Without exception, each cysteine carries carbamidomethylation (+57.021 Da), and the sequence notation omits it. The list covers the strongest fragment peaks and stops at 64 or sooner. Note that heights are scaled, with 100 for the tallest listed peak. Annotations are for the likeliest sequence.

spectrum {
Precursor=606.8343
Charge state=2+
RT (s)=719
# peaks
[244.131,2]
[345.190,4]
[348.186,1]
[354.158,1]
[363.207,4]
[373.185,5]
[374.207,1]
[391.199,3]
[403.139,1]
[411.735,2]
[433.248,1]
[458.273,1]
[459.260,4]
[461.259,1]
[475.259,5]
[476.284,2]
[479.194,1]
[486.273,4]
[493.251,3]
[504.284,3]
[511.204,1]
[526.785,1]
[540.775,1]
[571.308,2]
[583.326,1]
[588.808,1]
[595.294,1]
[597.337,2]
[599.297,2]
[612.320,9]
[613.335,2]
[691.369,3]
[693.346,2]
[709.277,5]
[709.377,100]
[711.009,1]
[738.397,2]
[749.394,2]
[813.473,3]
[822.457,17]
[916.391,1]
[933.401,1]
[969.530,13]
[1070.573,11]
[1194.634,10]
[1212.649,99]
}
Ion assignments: {"b3": 244.131, "a4": 363.207, "b4-H2O": 373.185, "b4": 391.199, "y7++": 411.735, "int(ATFL)": 433.248, "int(TFLP)": 459.260, "y4": 475.259, "b5-H2O": 486.273, "b5": 504.284, "y9-H2O++": 526.785, "y10++": 571.308, "b6-H2O": 583.326, "y5-NH3": 595.294, "y5": 612.320, "y6-H2O": 691.369, "y6": 709.377, "b7": 738.397, "y7": 822.457, "y8": 969.530, "y9": 1070.573, "prec": 1212.649}
Putative peptide: AATFLPHTAQR
Match confidence: 99%
Could also be: none in contention
Mods: none
Precursor mass error: +10.7 ppm
Cleavages seen: 7 of 10
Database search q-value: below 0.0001
Neutral mass: 1211.654 Da
Order not fixed by the main ion series: T8-R11

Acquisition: Taxonomy: Phytophthora nicotianae. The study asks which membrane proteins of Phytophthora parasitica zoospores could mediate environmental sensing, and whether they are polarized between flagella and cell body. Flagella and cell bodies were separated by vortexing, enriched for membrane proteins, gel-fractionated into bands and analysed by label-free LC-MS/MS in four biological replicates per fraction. Sample conditions: material: zoospore flagella membrane fraction; time: zoospore stage; medium: V8 liquid medium, then 2% water agar for 7 days, zoospores released in water; extract: membrane-enriched (Mem-PER), SDS-PAGE gel band in-gel tryptic digest. The protease used was trypsin. Source instrument: timsTOF Pro.